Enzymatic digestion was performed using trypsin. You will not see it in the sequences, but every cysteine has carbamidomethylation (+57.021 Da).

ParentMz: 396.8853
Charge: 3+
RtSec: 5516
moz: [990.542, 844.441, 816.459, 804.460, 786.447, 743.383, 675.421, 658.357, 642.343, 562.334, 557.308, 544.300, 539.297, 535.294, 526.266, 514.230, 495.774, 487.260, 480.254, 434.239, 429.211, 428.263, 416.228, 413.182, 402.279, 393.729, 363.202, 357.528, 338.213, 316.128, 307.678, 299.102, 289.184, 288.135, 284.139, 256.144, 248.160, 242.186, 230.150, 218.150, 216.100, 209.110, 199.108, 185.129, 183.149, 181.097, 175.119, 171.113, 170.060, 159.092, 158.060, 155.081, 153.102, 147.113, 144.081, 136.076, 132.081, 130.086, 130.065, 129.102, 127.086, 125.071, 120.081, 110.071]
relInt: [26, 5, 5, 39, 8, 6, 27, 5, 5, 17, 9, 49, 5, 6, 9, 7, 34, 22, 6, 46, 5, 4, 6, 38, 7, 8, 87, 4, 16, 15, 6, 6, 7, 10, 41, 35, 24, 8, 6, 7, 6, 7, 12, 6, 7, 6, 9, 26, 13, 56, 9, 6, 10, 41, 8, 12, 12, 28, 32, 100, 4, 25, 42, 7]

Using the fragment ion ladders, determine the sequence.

Converting the precursor at m/z 396.8853 (3+) to neutral mass gives 1187.634 Da.

y series, read from the C-terminus, beginning at water plus a proton (19.018):
y1 147.113: +128.095 = K
y2 248.160: +101.047 = T
y3 434.239: +186.079 = W
y4 562.334: +128.095 = K
y5 675.421: +113.087 = L/I
y6 804.460: +129.039 = E
y7 990.542: +186.082 = W
From the last y ion up to MH+: 198.10 = a gap, perhaps P + T

b series read N-terminus first; origin at a proton (1.007):
b2 199.108: +198.101 = a gap, perhaps P + T
b4 514.230: +315.122 = a gap, perhaps E + W

That gives (198.101 Da)WELKWTK; these steps do not settle the rest. L is written for L/I.

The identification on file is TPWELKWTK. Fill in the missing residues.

198.101 Da is TP, whose residues add up to 198.100.
The peptide's calculated mass is 1187.634 Da.

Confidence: high, 99%
What each peak is:
147.113 → y(1)
248.160 → y(2)
434.239 → y(3)
562.334 → y(4)
675.421 → y(5)
338.213 → y(5)++
804.460 → y(6)
990.542 → y(7)
495.774 → y(7)++
544.300 → y(8)++
363.202 → y(8)+++
199.108 → b(2)
514.230 → b(4)
129.102 → y(1)-H2O
130.086 → y(1)-NH3
230.150 → y(2)-H2O
416.228 → y(3)-H2O
209.110 → y(3)-NH3++
786.447 → y(6)-H2O
393.729 → y(6)-H2O++
487.260 → y(7)-NH3++
535.294 → y(8)-H2O++
181.097 → b(2)-H2O
171.113 → a(2)
242.186 → internal LK
256.144 → internal PW-CO
284.139 → internal PW
288.135 → internal WT
316.128 → internal WE
413.182 → internal PWE
428.263 → internal LKW
429.211 → internal WEL
526.266 → internal PWEL
557.308 → internal WELK
159.092 → imm(W)